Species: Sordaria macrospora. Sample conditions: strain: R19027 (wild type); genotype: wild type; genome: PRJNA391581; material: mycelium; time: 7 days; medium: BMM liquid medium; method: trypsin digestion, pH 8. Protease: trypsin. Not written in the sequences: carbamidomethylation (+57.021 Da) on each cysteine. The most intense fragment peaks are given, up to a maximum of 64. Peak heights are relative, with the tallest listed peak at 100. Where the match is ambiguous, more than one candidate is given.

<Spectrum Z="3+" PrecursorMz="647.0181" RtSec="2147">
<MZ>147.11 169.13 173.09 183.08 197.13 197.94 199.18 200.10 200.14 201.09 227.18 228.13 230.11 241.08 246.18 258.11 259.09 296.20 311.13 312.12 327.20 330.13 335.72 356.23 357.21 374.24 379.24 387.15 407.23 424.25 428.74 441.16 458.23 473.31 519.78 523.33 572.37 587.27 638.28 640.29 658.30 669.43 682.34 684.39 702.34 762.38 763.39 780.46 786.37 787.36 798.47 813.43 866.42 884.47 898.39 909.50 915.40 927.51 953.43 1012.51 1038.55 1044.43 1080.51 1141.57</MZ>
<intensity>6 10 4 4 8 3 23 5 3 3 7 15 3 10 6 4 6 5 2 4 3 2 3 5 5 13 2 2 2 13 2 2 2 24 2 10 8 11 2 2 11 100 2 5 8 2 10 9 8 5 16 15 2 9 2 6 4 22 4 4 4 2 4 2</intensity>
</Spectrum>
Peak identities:
| m/z | ion |
|---|---|
| 147.11 | y1+ |
| 169.13 | b3-H2O++ |
| 173.09 | int. EA-CO |
| 183.08 | int. EA-H2O |
| 197.13 | int. PV |
| 199.18 | a2+ |
| 200.10 | int. AQ |
| 200.14 | int. VQ-CO |
| 201.09 | int. EA |
| 227.18 | b2+ |
| 228.13 | int. VQ |
| 230.11 | int. QE-CO |
| 241.08 | int. EE-H2O |
| 246.18 | y2+ |
| 258.11 | int. QE |
| 259.09 | int. EE |
| 296.20 | int. PVV |
| 312.12 | int. EAE-H2O |
| 327.20 | int. VVQ |
| 330.13 | int. EAE |
| 356.23 | y3-H2O+ |
| 357.21 | y3-NH3+ |
| 374.24 | y3+ |
| 387.15 | int. QEE |
| 424.25 | int. PVVQ |
| 458.23 | int. KEAE |
| 473.31 | y4+ |
| 523.33 | int. PVVQV |
| 572.37 | y5+ |
| 669.43 | y6+ |
| 684.39 | b6+ |
| 780.46 | y7-H2O+ |
| 798.47 | y7+ |
| 813.43 | b7+ |
| 884.47 | b8+ |
| 909.50 | y8-H2O+ |
| 927.51 | y8+ |
| 1038.55 | y9-NH3+ |
| 1141.57 | b10+ |
Leading candidate: LIKEAEEAQEEPVVQVK 0.99
Matched intensity: 80%
Protein: Ran GTPase activating protein 1 (SMACR_02927, A0A8S8ZUX9)
Position in protein: 389-405
Precursor neutral mass: 1938.032 Da
Order taken from the database: K3-E6